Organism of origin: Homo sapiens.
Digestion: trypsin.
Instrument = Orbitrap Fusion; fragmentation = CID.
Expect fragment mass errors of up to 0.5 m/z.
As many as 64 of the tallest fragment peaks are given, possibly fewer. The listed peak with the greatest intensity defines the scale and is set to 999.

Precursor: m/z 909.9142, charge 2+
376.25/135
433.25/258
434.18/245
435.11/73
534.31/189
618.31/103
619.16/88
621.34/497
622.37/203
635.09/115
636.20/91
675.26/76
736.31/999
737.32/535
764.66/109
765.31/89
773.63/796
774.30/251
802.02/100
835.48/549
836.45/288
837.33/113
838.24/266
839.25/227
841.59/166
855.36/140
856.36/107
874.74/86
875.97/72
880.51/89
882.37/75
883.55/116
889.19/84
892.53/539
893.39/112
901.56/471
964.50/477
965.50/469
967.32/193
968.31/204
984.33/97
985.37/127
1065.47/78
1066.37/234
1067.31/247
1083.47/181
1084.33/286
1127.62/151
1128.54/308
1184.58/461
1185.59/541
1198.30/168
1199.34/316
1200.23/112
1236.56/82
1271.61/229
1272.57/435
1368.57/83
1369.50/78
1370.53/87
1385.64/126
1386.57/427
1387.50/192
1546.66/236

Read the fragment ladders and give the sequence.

Precursor at m/z 909.9142 and 2+, hence neutral mass 1817.814 Da.

Take water plus a proton (19.018) as the start and read the y series from the C-terminus:
y1 376.25: +357.23 = K(+229.16)
y2 433.25: +57.00 = G
y3 534.31: +101.06 = T
y4 621.34: +87.03 = S
y5 736.31: +114.97 = D
y6 835.48: +99.17 = V
y7 964.50: +129.02 = E
y8 1127.62: +163.12 = Y
y9 1184.58: +56.96 = G
y10 1271.61: +87.03 = S
y11 1385.64: +114.03 = N
End of the y ladder to MH+: 433.18 = an unresolved gap

The b series is read from the N-terminus and starts from a proton (1.007):
b ion 434.18: +433.17 = an unresolved gap
b ion 635.09: +200.91 = possibly N + S (order not shown)
b ion 855.36: +220.27 = possibly G + Y (order not shown)
b ion 984.33: +128.97 = E
b ion 1083.47: +99.14 = V
b ion 1198.30: +114.83 = D
b ion 1386.57: +188.27 = possibly G + M, or S + T (order not shown)
Gap between the last b ion and the whole peptide (MH+, less water): 414.24 = possibly G + K(+229.16) (order not shown)

These steps get as far as <433.17>NSGYEVDSTGK[TMT6plex], leaving the gaps open.

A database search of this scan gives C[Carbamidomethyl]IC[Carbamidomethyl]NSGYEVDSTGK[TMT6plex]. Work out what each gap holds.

The gap of 433.17 is C[Carbamidomethyl]IC[Carbamidomethyl], calculated 433.145.
Total: 1817.813 Da calculated, 1817.814 Da from the precursor.

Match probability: 0.99
Peak labels:
m/z 736.31: y5
m/z 773.63: y12++
m/z 835.48: y6
m/z 737.32: y5 M+1
m/z 621.34: y4
m/z 964.50: y7
m/z 1184.58: y9
m/z 1386.57: b12
m/z 836.45: y6 M+1
m/z 838.24: b7-NH3
m/z 433.25: y2
m/z 434.18: b3
m/z 1066.37: b9-NH3
m/z 1271.61: y10
m/z 622.37: y4 M+1
m/z 967.32: b8-NH3
m/z 1387.50: b12 M+1
m/z 534.31: y3
m/z 1083.47: b9
m/z 1198.30: b10
m/z 1127.62: y8
m/z 855.36: b7
m/z 376.25: y1
m/z 1385.64: y11
m/z 635.09: b5
m/z 618.31: b5-NH3
m/z 984.33: b8
m/z 1368.57: b12-H2O or y11-NH3
m/z 1065.47: b9-H2O
m/z 675.26: b6-NH3
m/z 435.11: b3 M+1